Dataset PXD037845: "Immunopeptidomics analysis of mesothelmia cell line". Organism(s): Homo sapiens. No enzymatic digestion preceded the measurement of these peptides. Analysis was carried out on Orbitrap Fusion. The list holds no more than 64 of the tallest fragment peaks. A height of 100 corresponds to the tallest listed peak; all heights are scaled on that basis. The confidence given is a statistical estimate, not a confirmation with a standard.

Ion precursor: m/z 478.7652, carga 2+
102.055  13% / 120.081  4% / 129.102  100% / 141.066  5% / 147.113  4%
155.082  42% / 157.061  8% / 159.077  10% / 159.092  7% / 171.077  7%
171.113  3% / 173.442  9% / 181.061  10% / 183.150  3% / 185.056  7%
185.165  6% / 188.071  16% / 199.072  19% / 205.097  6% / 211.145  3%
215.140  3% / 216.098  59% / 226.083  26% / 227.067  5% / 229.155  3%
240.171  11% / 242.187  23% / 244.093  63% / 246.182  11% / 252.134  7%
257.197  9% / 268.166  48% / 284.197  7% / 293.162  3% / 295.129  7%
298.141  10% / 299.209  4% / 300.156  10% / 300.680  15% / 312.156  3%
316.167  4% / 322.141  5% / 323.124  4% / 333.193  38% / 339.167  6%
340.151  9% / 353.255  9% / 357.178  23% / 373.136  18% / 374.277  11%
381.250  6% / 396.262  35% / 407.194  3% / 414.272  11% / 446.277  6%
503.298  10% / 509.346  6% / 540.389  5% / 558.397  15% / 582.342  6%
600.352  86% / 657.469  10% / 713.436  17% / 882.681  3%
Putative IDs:
1. NELPGLKW (99%)
Molecular formula: C45H69N11O12; Calculated mass: 955.5127 Da; Matched intensity: 51%; Backbone bonds with an ion: 6 of 7; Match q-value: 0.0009; Organism: Homo sapiens; Neutral mass: 955.516 Da; Stretches of unproven order: N1-E2
Interpreted peaks: y5 (600.35), b2 (244.09), a2 (216.10), int. LPG (268.17), y2 (333.19), int. PGLK (396.26), b2-18 (226.08), b3 (357.18), y6 (713.44), y5^2 (300.68), immonium E (102.06), y4 (503.30), b3-17 (340.15), immonium W (159.09), y3 (446.28), b3-18 (339.17), int. LPGL (381.25), y1 (205.10), b2-17 (227.07), int. GLK (299.21), y2-17 (316.17)
Likely also present: GELVAIKKV/2 at m/z 478.81, with y2 (246.18), b3 (300.16), y3 (374.28), y5 (558.40), y6 (657.47)